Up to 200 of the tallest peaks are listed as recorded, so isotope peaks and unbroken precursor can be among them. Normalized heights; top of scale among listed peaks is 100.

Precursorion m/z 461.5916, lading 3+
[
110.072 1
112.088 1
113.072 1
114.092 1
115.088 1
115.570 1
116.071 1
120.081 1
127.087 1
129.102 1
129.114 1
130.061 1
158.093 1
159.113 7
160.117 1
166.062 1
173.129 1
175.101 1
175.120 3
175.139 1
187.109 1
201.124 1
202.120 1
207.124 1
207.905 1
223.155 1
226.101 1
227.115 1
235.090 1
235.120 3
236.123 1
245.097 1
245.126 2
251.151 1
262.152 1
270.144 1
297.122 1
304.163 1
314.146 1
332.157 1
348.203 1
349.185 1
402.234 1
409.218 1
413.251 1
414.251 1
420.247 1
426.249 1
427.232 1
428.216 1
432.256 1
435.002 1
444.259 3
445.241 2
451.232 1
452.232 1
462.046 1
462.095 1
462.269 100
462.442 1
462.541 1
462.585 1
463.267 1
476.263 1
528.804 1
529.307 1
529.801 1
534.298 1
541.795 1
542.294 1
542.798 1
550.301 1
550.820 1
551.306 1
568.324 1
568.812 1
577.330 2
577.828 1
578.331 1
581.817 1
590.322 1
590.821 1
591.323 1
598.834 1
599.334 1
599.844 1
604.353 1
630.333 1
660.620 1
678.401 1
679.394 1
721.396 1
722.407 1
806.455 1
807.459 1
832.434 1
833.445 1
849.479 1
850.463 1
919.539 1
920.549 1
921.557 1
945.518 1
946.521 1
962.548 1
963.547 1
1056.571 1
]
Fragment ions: none
Assignment: unknown

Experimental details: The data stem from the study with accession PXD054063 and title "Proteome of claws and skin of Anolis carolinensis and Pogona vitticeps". Species in the dataset: Anolis carolinensis and Pogona vitticeps. Conditions of this sample: material: back skin. Digestion was done with trypsin. Acquisition: HCD on Orbitrap Exploris 480.